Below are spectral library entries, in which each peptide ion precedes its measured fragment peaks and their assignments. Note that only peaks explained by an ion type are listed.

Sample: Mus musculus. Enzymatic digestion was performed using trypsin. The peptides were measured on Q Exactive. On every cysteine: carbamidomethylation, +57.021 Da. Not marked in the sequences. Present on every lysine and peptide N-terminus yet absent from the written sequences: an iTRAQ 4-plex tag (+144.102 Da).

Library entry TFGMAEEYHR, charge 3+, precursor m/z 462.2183
<pre>
[102.055 21] <E immonium>
[104.053 14] <M immonium>
[110.071 42] <H immonium>
[112.087 4] <R-NH3 immonium>
[120.081 7] <F immonium>
[136.076 38] <Y immonium>
[145.108 12] <intact tag>
[156.593 7] <y2++>
[158.093 15] <y1-NH3>
[173.092 4] <int AE-CO>
[175.119 82] <y1>
[201.087 6] <int AE>
[218.161 10] <a1>
[238.124 4] <y3++>
[246.157 16] <b1>
[293.640 7] <y4-H2O++>
[295.151 12] <y2-NH3>
[301.130 11] <int YH>
[312.178 27] <y2>
[358.161 5] <y5-H2O++>
[393.226 9] <b2>
[430.172 4] <int EYH>
[450.247 100] <b3>
[458.215 5] <y3-NH3>
[475.241 42] <y3>
[553.293 26] <a4>
[581.288 42] <b4>
[586.274 11] <y4-H2O>
[604.283 35] <y4>
[652.326 19] <b5>
[715.317 11] <y5-H2O>
[733.327 23] <y5>
[781.369 6] <b6>
[804.365 15] <y6>
</pre>
Match confidence: secure

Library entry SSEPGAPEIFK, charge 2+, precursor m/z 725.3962
<pre>
[120.081 5] <F immonium>
[145.108 32] <intact tag>
[155.082 8] <int PG>
[199.108 7] <int EP-CO>
[204.146 13] <a1>
[226.118 17] <int PGA>
[227.102 34] <int EP>
[232.141 29] <b1>
[291.179 6] <a2>
[291.215 68] <y1>
[301.164 7] <b2-H2O>
[319.173 23] <b2>
[340.186 22] <int PEI>
[420.221 45] <a3>
[430.206 15] <b3-H2O>
[438.283 88] <y2>
[448.216 100] <b3>
[452.214 19] <int PGAPE>
[487.254 5] <int PEIF>
[545.269 6] <b4>
[551.368 39] <y3>
[565.298 13] <int PGAPEI>
[602.291 25] <b5>
[645.333 12] <a6>
[655.316 3] <b6-H2O>
[673.328 29] <b6>
[680.412 10] <y4>
[716.395 4] <precursor-H2O++>
[759.454 4] <y5-H2O>
[777.463 100] <y5>
[848.502 13] <y6>
[899.423 11] <b8>
[905.522 15] <y7>
[984.563 3] <y8-H2O>
[1002.575 72] <y8>
[1218.658 6] <y10>
</pre>
Match confidence: secure